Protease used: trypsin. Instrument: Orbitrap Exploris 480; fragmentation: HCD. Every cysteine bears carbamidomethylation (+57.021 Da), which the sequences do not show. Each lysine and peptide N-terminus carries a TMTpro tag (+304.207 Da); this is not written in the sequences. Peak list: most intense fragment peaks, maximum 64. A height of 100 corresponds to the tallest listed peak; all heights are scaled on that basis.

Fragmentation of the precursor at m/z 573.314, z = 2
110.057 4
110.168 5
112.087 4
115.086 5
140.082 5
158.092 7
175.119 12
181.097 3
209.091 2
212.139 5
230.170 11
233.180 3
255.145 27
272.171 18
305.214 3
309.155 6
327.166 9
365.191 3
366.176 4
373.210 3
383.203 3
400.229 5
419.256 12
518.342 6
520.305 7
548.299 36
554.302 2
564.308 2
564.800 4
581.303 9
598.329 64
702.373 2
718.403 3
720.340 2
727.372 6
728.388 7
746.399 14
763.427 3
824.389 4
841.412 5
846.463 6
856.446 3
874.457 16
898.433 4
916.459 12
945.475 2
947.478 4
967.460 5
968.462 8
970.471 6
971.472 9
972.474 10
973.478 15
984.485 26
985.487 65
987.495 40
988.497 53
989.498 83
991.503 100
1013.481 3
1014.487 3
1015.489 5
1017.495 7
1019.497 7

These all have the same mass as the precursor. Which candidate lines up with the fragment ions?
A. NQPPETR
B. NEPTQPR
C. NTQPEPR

Answer: B
Matched b and y ions by option: 3 for A, 9 for B and 6 for C.

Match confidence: very high
Ions assigned: immonium R-NH3 (112.087); y1-NH3 (158.092); y1 (175.119); y2-NH3 (255.145); y2 (272.171); tag ion (305.214); internal PTQ-H2O (309.155); internal PTQ (327.166); y3-NH3 (383.203); y3 (400.229); b1 (419.256); a2 (520.305); b2 (548.299); prec-H2O^2+ (564.308); prec-NH3^2+ (564.800); y5-NH3 (581.303); y5 (598.329); a4 (718.403); y6 (727.372); b4-H2O (728.388); b4 (746.399); a5 (846.463); b5-H2O (856.446); b5 (874.457)